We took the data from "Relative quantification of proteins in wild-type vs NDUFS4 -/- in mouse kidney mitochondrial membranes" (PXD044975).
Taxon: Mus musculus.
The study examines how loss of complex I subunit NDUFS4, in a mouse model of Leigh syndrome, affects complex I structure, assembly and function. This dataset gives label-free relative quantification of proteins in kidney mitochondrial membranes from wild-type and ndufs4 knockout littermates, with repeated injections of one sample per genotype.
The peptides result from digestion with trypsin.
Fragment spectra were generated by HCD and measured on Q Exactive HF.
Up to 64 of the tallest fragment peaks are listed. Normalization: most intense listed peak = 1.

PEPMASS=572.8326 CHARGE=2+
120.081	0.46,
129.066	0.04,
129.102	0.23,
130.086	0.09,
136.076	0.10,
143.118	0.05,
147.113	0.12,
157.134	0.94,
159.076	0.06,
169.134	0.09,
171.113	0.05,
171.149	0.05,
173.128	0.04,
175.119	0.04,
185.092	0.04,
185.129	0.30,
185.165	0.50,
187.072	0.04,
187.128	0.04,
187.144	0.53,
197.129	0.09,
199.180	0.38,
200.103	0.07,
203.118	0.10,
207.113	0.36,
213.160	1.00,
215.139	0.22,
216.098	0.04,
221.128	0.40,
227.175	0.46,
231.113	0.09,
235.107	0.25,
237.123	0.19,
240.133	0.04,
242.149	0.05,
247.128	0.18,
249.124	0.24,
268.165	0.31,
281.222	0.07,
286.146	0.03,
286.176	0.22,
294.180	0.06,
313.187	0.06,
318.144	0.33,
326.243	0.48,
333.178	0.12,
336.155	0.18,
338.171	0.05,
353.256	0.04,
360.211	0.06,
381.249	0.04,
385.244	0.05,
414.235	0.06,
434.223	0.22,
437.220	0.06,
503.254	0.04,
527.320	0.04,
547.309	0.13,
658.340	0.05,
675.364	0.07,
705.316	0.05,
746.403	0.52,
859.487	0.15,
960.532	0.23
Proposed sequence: AITIAQITGEK
Probability: 0.99
PTMs: none
Precursor mass error: +0.6 ppm
Explained intensity: 33%
Bond coverage: 8 of 10
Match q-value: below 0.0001
Taxon: Mus musculus
Ions assigned: 147.113 y1; 333.178 y3; 434.223 y4; 547.309 y5; 675.364 y6; 746.403 y7; 859.487 y8; 960.532 y9; 185.129 b2; 286.176 b3; 129.102 y1-H2O; 130.086 y1-NH3; 658.340 y6-NH3; 268.165 b3-H2O; 381.249 b4-H2O; 157.134 a2; 313.187 IAQ internal; 414.235 TIAQ internal